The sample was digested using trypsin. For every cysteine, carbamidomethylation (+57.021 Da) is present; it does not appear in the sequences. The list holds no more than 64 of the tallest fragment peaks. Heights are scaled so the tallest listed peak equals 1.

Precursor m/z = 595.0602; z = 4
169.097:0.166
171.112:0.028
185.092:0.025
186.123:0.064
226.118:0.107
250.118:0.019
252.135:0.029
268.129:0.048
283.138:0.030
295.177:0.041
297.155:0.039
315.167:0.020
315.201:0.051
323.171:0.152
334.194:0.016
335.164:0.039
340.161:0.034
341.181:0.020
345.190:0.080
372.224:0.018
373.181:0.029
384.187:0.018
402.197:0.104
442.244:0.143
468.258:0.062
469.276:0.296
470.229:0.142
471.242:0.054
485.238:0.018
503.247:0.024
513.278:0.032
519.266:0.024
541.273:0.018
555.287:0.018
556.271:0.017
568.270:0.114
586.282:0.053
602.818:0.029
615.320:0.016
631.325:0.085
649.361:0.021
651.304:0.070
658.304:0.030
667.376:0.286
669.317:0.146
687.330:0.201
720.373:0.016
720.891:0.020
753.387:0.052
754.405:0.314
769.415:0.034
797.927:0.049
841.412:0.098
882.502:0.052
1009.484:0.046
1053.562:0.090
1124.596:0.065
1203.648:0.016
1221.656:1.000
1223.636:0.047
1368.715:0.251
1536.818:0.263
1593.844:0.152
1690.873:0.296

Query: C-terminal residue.
K, lysine.

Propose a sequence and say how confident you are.
1) GKESPSTPGPAFPAGNKSPTPGPAK - 0.99

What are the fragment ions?
b_2-NH3	169.10
SP internal	185.09
b_2	186.12
GPA internal	226.12
PGP internal	252.14
b_3-H2O	297.16
b_3	315.17
y_3	315.20
PGPA internal	323.17
y_7++	334.19
b_7-H2O++	335.16
PAGN internal	340.16
y_4	372.22
b_4-H2O	384.19
b_4	402.20
PAGNK internal	468.26
y_5	469.28
PAFPAG internal	541.27
PAGNKS internal	555.29
b_6-H2O	568.27
b_6	586.28
y_13-NH3++	602.82
y_7-H2O	649.36
y_7	667.38
b_7-H2O	669.32
b_7	687.33
y_15++	720.37
y_8	754.41
b_9	841.41
y_9	882.50
b_11	1009.48
y_11	1053.56
y_12	1124.60
y_13-H2O	1203.65
y_13	1221.66
y_14	1368.72
y_16	1536.82
y_17	1593.84
y_18	1690.87

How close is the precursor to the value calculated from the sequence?
From the calculated m/z, 595.0591, an error of +1.8 ppm follows.

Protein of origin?
Methyltransferase (SMACR_09737, A0A8S8ZEK7), residues 20 to 44.

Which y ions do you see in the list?
y3, y4, y5, y7, y8, y9, y11, y12, y13, y14, y15, y16, y17 and y18.